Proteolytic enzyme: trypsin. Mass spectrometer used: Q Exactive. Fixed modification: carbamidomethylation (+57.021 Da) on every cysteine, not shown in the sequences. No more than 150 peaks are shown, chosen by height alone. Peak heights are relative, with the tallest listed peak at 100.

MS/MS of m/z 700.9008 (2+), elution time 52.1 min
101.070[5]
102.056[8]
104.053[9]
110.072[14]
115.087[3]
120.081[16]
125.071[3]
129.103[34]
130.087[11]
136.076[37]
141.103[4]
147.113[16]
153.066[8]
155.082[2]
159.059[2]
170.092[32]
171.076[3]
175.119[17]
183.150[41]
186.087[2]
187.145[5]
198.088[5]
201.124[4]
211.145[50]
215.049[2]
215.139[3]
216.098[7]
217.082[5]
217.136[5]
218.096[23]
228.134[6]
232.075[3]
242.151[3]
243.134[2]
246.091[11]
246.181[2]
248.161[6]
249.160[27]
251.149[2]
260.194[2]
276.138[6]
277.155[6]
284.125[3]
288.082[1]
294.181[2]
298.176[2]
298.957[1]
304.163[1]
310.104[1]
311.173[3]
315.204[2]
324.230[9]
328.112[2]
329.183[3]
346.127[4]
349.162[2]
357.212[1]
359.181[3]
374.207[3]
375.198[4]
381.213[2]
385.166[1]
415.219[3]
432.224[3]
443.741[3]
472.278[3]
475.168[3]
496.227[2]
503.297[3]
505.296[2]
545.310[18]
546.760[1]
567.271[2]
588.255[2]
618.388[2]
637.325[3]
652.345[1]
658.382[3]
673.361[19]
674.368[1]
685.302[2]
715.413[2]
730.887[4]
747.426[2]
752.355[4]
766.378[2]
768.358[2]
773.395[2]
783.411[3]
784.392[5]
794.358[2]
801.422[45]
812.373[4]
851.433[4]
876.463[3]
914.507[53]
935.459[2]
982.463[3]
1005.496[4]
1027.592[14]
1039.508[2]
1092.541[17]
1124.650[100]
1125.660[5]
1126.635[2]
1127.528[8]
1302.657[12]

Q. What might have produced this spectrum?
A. LYPLIQQGIAER - almost certain, 99%

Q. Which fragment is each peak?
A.
* 1124.650 = y10
* 914.507 = y8
* 211.145 = internal-PL
* 801.422 = y7
* 183.150 = internal-PL-CO
* 136.076 = imm(Y)
* 249.160 = a2
* 673.361 = y6
* 545.310 = y5
* 175.119 = y1
* 1027.592 = y9
* 324.230 = internal-PLI
* 102.056 = imm(E)
* 277.155 = b2
* 1125.660 = y10 isotope
* 101.070 = imm(Q)
* 784.392 = y7-NH3
* 375.198 = y3
* 242.151 = internal-IQ
* 374.207 = b3
* 783.411 = y7-H2O
* 186.087 = internal-QG
* 505.296 = y9-H2O++
* 304.163 = y2
* 674.368 = y6 isotope

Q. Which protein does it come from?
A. phosphoserine phosphatase (HMPREF9195_00677, A0AA87TGY7, Treponema medium), residues 345 to 356.

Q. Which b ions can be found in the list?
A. b2 and b3.

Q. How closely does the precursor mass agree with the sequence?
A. The calculated m/z equals 700.8985; accordingly, the error equals +3.4 ppm.

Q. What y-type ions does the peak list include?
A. y1, y2, y3, y5, y6, y7, y8, y9 and y10.